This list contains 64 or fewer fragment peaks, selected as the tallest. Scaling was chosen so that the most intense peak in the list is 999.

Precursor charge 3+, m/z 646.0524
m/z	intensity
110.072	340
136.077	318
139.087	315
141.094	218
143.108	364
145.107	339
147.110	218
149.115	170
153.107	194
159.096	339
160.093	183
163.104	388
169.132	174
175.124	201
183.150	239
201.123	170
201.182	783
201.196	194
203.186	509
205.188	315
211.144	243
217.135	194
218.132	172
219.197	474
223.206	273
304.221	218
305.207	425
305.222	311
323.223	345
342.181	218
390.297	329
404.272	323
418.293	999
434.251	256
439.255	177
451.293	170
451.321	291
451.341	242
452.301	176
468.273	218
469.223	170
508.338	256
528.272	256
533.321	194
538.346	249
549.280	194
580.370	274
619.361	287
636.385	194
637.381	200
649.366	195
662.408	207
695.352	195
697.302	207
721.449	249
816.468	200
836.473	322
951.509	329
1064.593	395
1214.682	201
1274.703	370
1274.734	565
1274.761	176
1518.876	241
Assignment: [iTRAQ8plex]-LPFPIIDDK[iTRAQ8plex]NR, confident, 99%
Modifications: an iTRAQ 8-plex tag on the N-terminus and an iTRAQ 8-plex tag on K9 | Molecular formula: C75[13C]14H146N22[15N]2O23 | Monoisotopic mass: 1935.1403 Da | Mass error: -2.5 ppm | Cleavages seen: 6 of 10 | From protein: Peroxiredoxin-6 (PRDX6, A0ABI7WE97) | Organism: Felis catus | Observed mass: 1935.135 Da
Assigned peaks: 418.293 is b_1 | 1274.734 is y_8 | 1064.593 is y_6 | 951.509 is y_5 | 390.297 is a_1 | 836.473 is y_4 | 721.449 is y_3 | 1518.876 is y_10 | 342.181 is int PFP | 662.408 is b_3 | 439.255 is int PIID

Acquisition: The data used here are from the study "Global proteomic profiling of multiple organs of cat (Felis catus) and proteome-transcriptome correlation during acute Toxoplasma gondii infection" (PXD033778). Species of origin: Felis catus. Sample conditions: time: 7 days post-infection. Enzyme used for proteolysis: trypsin. Data were collected on TripleTOF 5600.